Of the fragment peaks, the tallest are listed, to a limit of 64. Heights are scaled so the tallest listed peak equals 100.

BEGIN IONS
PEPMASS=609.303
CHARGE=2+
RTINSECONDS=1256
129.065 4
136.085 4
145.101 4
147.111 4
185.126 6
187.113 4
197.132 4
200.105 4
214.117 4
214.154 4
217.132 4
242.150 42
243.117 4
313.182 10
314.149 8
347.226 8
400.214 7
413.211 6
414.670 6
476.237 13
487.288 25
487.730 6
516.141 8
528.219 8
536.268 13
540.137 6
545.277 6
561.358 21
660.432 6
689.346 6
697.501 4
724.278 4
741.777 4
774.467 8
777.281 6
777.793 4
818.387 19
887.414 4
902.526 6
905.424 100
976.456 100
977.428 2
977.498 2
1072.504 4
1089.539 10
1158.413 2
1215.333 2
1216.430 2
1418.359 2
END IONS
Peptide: GALASENVDDVK - high, 99%
Elemental formula: C50H84N14O21 | Calculated monoisotopic mass: 1216.5935 Da | Intensity explained: 64% | From protein: Endoplasmin homolog (CEY00_Acc23552, A0A2R6PZJ9) | Location: 654-665 | Precursor neutral mass: 1216.591 Da | Order not fixed by the main ion series: G1-A2, N7-V8, D9-V11
Marked peaks:
- 129.07: b(2)+
- 147.11: y(1)+
- 214.12: int(NV)
- 214.15: a(3)+
- 242.15: b(3)+
- 313.18: b(4)+
- 400.21: b(5)+
- 476.24: y(4)+
- 536.27: y(10)-H2O++
- 545.28: y(10)++
- 689.35: y(6)+
- 818.39: y(7)+
- 887.41: y(8)-H2O+
- 905.42: y(8)+
- 976.46: y(9)+
- 1072.50: y(10)-NH3+
- 1089.54: y(10)+

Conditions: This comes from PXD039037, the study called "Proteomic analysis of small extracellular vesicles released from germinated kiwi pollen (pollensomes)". The analysed material came from Actinidia chinensis. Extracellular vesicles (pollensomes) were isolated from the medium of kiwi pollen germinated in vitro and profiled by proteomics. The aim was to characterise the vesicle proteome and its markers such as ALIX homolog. Conditions of this sample: material: extracellular vesicles from pollen; treatment: germinated pollen; medium: germination medium (10% sucrose, boric acid, calcium nitrate). Cleavage enzyme: trypsin. Measured on TripleTOF 6600.